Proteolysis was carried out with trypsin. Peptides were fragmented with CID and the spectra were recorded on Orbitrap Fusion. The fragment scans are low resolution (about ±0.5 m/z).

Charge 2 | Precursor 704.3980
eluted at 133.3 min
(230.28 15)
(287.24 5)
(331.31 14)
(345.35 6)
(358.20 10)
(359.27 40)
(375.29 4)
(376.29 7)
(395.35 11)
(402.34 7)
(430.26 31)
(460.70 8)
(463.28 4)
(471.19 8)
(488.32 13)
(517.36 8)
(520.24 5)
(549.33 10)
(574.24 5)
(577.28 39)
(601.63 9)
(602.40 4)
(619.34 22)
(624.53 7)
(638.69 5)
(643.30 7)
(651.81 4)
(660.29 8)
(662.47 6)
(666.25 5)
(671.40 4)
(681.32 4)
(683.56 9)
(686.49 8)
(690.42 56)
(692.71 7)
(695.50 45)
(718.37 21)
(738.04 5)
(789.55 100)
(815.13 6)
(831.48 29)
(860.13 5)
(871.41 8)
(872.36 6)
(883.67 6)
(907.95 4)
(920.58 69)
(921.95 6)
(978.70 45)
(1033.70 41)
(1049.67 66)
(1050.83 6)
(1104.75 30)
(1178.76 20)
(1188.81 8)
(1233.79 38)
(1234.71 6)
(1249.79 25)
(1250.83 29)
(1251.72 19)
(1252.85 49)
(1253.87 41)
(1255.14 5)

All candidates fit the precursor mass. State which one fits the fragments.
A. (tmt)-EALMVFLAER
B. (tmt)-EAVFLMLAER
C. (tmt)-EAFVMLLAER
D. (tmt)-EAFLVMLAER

Answer: D ((tmt)-EAFLVMLAER). Matched b and y ion counts: 10 for A, 12 for B, 13 for C and 16 for D.

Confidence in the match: 0.99
Peak labels:
m/z 287.24: y2-17
m/z 331.31: a1
m/z 358.20: y3-17
m/z 359.27: b1
m/z 375.29: y3
m/z 402.34: a2
m/z 430.26: b2
m/z 488.32: y4
m/z 549.33: a3
m/z 577.28: b3
m/z 619.34: y5
m/z 662.47: a4
m/z 690.42: b4
m/z 695.50: precursor-18^2
m/z 718.37: y6
m/z 789.55: b5
m/z 831.48: y7
m/z 920.58: b6
m/z 978.70: y8
m/z 1033.70: b7
m/z 1049.67: y9
m/z 1050.83: y9 M+1
m/z 1104.75: b8
m/z 1233.79: b9
m/z 1234.71: b9 M+1